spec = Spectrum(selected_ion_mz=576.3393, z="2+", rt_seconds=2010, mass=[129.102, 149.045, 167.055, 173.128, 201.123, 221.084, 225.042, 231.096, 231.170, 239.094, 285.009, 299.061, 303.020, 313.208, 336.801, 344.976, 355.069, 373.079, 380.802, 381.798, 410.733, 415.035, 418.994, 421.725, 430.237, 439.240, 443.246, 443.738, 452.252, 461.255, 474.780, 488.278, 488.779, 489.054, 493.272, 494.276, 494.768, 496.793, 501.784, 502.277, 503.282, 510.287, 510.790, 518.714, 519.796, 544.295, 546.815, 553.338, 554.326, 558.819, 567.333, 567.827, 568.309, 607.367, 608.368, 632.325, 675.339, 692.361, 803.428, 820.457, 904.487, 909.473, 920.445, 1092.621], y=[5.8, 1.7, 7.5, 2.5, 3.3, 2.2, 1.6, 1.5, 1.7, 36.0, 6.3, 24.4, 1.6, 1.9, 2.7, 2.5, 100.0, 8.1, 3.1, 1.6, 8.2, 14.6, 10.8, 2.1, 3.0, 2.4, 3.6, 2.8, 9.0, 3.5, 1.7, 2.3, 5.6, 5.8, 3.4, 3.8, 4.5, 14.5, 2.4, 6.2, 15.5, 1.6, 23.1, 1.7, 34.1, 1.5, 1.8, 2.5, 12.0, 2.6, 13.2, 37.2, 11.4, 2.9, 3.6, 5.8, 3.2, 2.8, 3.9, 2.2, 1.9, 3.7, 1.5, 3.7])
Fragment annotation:
mz,ion
231.170,y2
313.208,b2
692.361,b5
820.457,b6
410.733,b6(2+)
461.255,b7(2+)
510.790,b8(2+)
443.246,b3-17
544.295,b4-17
675.339,b5-17
803.428,b6-17
904.487,b7-17
452.252,b7-18(2+)
501.784,b8-18(2+)
502.277,b8-17(2+)
567.333,precursor-18(2+)
567.827,precursor-17(2+)
Matches:
1. RRFTMKTVL (confidence 0.99)
Modifications: none; Elemental formula: C51H90N16O12S; Intensity explained: 24%; Bond coverage: 5 of 8; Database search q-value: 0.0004; Measured neutral mass: 1150.664 Da

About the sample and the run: The sample was taken from Homo sapiens. Experimental condition: material: tumor tissue; clinical group: clear cell renal cell carcinoma; extract: HLA class I peptides (W6/32 immunoprecipitation). Enzyme: none (no digestion step). These are HCD spectra acquired on LTQ Orbitrap.